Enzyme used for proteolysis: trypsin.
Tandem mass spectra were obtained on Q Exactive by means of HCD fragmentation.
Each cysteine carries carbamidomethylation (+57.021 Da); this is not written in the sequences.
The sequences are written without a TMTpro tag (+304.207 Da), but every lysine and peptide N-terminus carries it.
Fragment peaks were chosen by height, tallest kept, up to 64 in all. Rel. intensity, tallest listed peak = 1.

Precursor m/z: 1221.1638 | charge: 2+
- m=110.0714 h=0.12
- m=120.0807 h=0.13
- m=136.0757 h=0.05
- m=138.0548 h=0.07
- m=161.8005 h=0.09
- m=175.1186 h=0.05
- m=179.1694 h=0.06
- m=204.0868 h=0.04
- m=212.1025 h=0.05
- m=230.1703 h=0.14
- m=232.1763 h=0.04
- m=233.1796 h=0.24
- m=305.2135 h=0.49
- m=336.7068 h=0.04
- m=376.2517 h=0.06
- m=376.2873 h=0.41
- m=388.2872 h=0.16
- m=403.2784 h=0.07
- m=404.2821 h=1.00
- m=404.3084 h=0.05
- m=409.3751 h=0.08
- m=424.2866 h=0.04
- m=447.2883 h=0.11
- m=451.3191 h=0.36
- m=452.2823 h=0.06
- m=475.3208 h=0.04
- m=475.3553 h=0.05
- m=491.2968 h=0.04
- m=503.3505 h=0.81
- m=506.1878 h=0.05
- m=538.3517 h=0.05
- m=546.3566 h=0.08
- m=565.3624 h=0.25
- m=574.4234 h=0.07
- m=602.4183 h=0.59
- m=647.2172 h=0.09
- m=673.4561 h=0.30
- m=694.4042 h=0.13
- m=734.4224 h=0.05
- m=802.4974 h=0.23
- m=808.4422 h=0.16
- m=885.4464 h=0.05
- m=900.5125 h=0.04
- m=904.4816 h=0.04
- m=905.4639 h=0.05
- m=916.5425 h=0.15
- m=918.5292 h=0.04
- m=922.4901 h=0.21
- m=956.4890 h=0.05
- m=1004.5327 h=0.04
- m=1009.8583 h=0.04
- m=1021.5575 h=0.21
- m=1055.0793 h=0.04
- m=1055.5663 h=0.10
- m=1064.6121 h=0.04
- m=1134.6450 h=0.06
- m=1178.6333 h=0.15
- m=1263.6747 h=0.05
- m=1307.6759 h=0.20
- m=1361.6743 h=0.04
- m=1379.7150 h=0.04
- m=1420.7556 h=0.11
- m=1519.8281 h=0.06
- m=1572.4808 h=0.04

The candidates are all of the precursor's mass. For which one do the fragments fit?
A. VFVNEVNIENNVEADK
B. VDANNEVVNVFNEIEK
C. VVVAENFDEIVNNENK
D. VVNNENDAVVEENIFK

VVVAENFDEIVNNENK, option C. Totals of matched b and y ions: 2 for A, 2 for B, 18 for C and 3 for D.

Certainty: 99%
Assignments:
mz,ion
120.0807,imm(F)
305.2135,intact tag
376.2873,a1
404.2821,b1
451.3191,y1
475.3553,a2
503.3505,b2
506.1878,int. ENFD
565.3624,y2
574.4234,a3
602.4183,b3
673.4561,b4
694.4042,y3
802.4974,b5
808.4422,y4
904.4816,y5-H2O
905.4639,y5-NH3
916.5425,b6
922.4901,y5
1004.5327,y6-NH3
1021.5575,y6
1134.6450,y7
1178.6333,b8
1263.6747,y8
1307.6759,b9
1361.6743,y9-NH3
1420.7556,b10
1519.8281,b11